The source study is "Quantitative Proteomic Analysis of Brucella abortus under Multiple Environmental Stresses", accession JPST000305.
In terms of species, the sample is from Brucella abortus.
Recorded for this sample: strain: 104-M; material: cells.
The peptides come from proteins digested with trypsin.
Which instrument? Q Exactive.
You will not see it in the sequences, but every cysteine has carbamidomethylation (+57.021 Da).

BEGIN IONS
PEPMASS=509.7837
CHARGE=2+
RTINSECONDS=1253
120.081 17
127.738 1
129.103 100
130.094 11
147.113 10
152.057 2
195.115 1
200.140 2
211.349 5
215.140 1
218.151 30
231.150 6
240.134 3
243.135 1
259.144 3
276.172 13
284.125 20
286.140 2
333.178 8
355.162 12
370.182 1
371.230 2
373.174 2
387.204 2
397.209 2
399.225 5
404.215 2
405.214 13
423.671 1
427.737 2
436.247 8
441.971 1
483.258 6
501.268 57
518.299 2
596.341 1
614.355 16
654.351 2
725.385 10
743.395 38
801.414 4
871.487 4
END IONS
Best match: FKELPADAK (0.99)
Chemical formula: C47H75N11O14
Error: +3.3 ppm
Share of listed intensity explained: 89%
Cleavages seen: 8 of 8
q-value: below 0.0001
Neutral mass: 1017.553 Da
Order taken from the database: none
Labelled peaks: 147.113 = y1; 218.151 = y2; 333.178 = y3; 404.215 = y4; 501.268 = y5; 614.355 = y6; 743.395 = y7; 871.487 = y8; 436.247 = y8^2; 276.172 = b2; 405.214 = b3; 518.299 = b4; 801.414 = b7; 129.103 = y1-H2O; 200.140 = y2-H2O; 483.258 = y5-H2O; 596.341 = y6-H2O; 725.385 = y7-H2O; 427.737 = y8-NH3^2; 259.144 = b2-NH3; 387.204 = b3-H2O; 215.140 = internal EL-CO; 243.135 = internal EL; 284.125 = internal PAD; 355.162 = internal PADA; 371.230 = internal KEL; 397.209 = internal LPAD; 120.081 = immonium F